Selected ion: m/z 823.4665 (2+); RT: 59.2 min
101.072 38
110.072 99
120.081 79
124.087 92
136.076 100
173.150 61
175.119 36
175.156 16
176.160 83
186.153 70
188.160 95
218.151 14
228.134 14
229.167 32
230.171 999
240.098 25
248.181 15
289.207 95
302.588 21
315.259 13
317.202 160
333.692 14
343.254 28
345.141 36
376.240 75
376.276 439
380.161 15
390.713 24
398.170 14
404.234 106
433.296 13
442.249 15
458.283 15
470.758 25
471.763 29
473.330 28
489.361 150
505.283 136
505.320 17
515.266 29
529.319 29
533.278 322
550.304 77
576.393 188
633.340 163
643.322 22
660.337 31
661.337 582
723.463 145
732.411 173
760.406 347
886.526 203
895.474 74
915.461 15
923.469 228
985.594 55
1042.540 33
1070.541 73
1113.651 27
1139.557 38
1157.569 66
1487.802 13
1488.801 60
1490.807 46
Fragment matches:
mz,ion
376.276,y1 +K[+229.1629]
489.361,y2 +L
576.393,y3 +S
723.463,y4 +F
886.526,y5 +Y
985.594,y6 +V
1113.651,y7 +Q
317.202,b1 +[+229.1629]-S
404.234,b2 +S
533.278,b3 +E
661.337,b4 +Q
760.406,b5 +V
923.469,b6 +Y
1070.541,b7 +F
1157.569,b8 +S
515.266,b3-H2O
643.322,b4-H2O
1139.557,b8-H2O
289.207,a1
376.240,a2
505.283,a3
633.340,a4
732.411,a5
895.474,a6
1042.540,a7
228.134,internal-QV
345.141,internal-SEQ
380.161,internal-YFS-H2O
398.170,internal-YFS
101.072,imm(Q)
120.081,imm(F)
136.076,imm(Y)
230.171,whole tag
Peptide: [+229.1629]-SSEQVYFSLK[+229.1629] (confidence 99%)
Modifications: a TMT 6/10/11-plex tag on the N-terminus and a TMT 6/10/11-plex tag on K10
Theoretical neutral mass: 1644.9129 Da
Error: +3.4 ppm
Share of listed intensity explained: 82%
Cleavages seen: 9 of 9
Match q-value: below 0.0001
Protein: Alpha-protein kinase 3 (Alpk3, Q924C5)
Protein positions: 430-439
Species: Mus musculus
Residues whose order the peaks leave open: none

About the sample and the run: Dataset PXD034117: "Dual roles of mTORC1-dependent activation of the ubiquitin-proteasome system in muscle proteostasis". Biological source: Mus musculus. The sample: material: skeletal muscle. Enzyme: trypsin. Instrument: Q Exactive HF.